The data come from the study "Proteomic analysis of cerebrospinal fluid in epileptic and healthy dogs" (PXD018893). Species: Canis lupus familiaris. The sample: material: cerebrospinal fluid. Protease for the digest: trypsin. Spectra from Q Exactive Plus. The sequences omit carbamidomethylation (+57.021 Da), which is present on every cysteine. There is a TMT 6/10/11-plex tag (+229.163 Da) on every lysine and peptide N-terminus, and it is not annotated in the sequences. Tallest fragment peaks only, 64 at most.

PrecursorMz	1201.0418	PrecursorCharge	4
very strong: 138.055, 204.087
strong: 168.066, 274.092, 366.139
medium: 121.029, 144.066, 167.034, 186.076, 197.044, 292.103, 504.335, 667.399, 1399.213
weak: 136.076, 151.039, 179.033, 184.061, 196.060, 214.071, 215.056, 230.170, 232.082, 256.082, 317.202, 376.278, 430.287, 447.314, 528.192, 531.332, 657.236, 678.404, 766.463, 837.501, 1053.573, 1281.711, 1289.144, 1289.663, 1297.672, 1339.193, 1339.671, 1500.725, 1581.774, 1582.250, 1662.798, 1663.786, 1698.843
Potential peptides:
  SLTFN(+2204.77)ETYQDISEAVYGAK picked at isotope +2: 90%
Molecular formula: C195[13C]8H318N30[15N]2O99 | Calculated monoisotopic mass: 4798.1042 Da | Intensity explained: 89% | Bond coverage: 12 of 18 | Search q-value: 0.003 | Precursor neutral mass: 4800.138 Da (M+2 peak)
Ion assignments: y1 (376.278); y2 (447.314); y3 (504.335); y4 (667.399); y5 (766.463); y6 (837.501); y8 (1053.573); y10 (1281.711); b1 (317.202); b2 (430.287); b3 (531.332); b4 (678.404); HexNAc fragment oxonium (138.055); HexNAc fragment oxonium (144.066); HexNAc-2H2O oxonium (168.066); HexNAc-H2O oxonium (186.076); HexNAc oxonium (204.087); NeuAc-H2O oxonium (274.092); NeuAc oxonium (292.103); HexHexNAc oxonium (366.139); Hex2HexNAc oxonium (528.192); HexHexNAcNeuAc oxonium (657.236); Y0^2 (1297.672); Y1^2 (1399.213); Y3^2 (1581.774); Y4^2 (1662.798); immonium Y (136.076); cleaved tag (230.170)